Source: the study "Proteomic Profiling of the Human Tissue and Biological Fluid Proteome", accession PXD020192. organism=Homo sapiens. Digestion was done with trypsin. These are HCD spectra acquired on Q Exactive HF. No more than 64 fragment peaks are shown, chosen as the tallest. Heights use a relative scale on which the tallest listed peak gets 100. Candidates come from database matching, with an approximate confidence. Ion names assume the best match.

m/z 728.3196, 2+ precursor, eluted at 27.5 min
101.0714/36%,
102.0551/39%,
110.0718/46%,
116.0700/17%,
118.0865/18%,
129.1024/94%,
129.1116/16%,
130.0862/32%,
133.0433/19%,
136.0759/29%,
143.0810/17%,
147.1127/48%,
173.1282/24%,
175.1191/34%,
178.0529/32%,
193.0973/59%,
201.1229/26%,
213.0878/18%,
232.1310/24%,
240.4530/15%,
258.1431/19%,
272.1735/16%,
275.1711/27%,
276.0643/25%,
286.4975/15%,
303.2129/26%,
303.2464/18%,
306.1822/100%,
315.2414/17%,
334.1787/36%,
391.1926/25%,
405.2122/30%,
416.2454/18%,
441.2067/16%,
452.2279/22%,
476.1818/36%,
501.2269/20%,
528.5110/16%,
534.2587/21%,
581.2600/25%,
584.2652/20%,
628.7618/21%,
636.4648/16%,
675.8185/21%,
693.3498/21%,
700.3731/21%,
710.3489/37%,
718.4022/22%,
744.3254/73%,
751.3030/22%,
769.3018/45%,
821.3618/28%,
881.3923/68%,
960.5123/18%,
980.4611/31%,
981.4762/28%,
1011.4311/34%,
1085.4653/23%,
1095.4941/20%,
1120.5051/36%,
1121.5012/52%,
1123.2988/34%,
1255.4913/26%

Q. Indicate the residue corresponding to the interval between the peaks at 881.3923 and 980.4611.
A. That is a gap of 99.0688, so it matches valine (V) (residue mass 99.0684).

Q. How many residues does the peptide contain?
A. Its length is 11 residues.

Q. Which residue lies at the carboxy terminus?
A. R (arginine).

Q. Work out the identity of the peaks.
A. 102.0551: imm(E), 110.0718: imm(H), 133.0433: imm(C(cam)), 136.0759: imm(Y), 173.1282: a2, 175.1191: y1, 201.1229: b2, 441.2067: y6^2, 452.2279: y3, 476.1818: b4, 581.2600: y4, 744.3254: y5, 881.3923: y6, 980.4611: y7, 1095.4941: y8, 1255.4913: y9

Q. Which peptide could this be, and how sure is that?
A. VTC(+57.02)DVHYENYR
Estimated confidence: firm, 99%
Close rivals: none